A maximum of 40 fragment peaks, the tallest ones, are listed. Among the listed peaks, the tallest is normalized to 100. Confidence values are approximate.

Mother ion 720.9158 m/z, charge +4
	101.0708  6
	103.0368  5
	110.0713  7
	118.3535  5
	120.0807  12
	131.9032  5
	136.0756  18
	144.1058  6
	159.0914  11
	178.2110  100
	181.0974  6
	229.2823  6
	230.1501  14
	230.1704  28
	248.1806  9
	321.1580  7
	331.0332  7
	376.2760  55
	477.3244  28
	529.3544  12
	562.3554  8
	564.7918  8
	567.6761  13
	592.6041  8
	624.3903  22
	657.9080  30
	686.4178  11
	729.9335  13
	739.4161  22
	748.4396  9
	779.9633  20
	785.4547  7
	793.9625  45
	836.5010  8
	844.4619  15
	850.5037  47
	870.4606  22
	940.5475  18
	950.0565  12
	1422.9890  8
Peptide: (tmt)-SLVEDALK(tmt)GSQLPTIMDFTK(tmt)
ID confidence: 99%
Mods: a TMT 6/10/11-plex tag on the N-terminus, a TMT 6/10/11-plex tag on K8 and a TMT 6/10/11-plex tag on K20
Formula: C121[13C]12H221N26[15N]3O38S
Calculated mass: 2879.6287 Da
Error: +1.9 ppm
Matched intensity: 57%
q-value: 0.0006
Protein: Vitellogenin domain-containing protein (APOB, A0ABI7X5H2)
Protein's organism: Felis catus
Peak annotations:
	101.0708  6 [immonium Q]
	103.0368  5 [n/a]
	110.0713  7 [n/a]
	118.3535  5 [n/a]
	120.0807  12 [immonium F]
	131.9032  5 [n/a]
	136.0756  18 [n/a]
	144.1058  6 [n/a]
	159.0914  11 [n/a]
	178.2110  100 [n/a]
	181.0974  6 [n/a]
	229.2823  6 [n/a]
	230.1501  14 [n/a]
	230.1704  28 [whole tag]
	248.1806  9 [n/a]
	321.1580  7 [n/a]
	331.0332  7 [n/a]
	376.2760  55 [y1]
	477.3244  28 [y2]
	529.3544  12 [b3]
	562.3554  8 [n/a]
	564.7918  8 [n/a]
	567.6761  13 [n/a]
	592.6041  8 [n/a]
	624.3903  22 [y3]
	657.9080  30 [b8(2+)]
	686.4178  11 [b9(2+)]
	729.9335  13 [b10(2+)]
	739.4161  22 [y4]
	748.4396  9 [n/a]
	779.9633  20 [n/a]
	785.4547  7 [b11-17(2+)]
	793.9625  45 [b11(2+)]
	836.5010  8 [n/a]
	844.4619  15 [b6]
	850.5037  47 [b12(2+)]
	870.4606  22 [y5]
	940.5475  18 [b14-18(2+)]
	950.0565  12 [n/a]
	1422.9890  8 [n/a]

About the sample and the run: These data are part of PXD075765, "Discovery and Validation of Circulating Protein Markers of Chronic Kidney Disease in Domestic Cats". The specimen is from Felis catus. Enzyme used for proteolysis: trypsin. Measurements were performed with Orbitrap Fusion Lumos as the instrument.